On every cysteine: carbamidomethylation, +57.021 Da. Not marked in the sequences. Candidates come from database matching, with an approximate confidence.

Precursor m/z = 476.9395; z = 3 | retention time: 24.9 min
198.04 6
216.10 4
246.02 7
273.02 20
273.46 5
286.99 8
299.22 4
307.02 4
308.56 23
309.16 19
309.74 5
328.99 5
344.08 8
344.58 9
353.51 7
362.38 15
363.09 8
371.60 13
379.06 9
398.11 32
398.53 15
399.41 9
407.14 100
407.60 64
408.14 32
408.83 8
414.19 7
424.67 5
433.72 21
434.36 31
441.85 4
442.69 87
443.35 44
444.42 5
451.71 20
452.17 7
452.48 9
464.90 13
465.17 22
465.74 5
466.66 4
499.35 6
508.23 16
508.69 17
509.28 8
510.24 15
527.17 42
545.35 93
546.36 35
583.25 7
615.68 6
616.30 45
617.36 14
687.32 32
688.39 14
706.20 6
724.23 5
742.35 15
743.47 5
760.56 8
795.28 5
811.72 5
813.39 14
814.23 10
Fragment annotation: 545.35 (y5), 616.30 (y6), 687.32 (y7), 344.58 (y7^2), 451.71 (y9^2), 508.69 (y10^2), 414.19 (b4), 527.17 (b5), 742.35 (b7), 371.60 (b7^2), 813.39 (b8), 407.14 (b8^2), 442.69 (b9^2), 510.24 (b5-NH3), 398.11 (b8-H2O^2), 433.72 (b9-H2O^2), 583.25 (b12-H2O^2), 546.36 (y5 iso1), 617.36 (y6 iso1), 688.39 (y7 iso1), 743.47 (b7 iso1)
Sequences that fit:
- QVSVISQAAPTTVK	0.99
Mods: none | Formula: C62H109N17O21 | Calculated monoisotopic mass: 1427.7984 Da | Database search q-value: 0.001 | From protein: PRIT domain-containing protein (A0AAU7BBB6) | Position in protein: 218-231 | Measured neutral mass: 1427.797 Da | Residues the ladder does not order: Q1-V4, S6-Q7, P10-K14

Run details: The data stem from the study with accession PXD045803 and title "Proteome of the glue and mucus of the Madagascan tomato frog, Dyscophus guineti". Organism: Dyscophus guineti. Proteolysis was carried out with trypsin. Recorded on Q Exactive. Expect fragment mass errors of up to 0.5 m/z.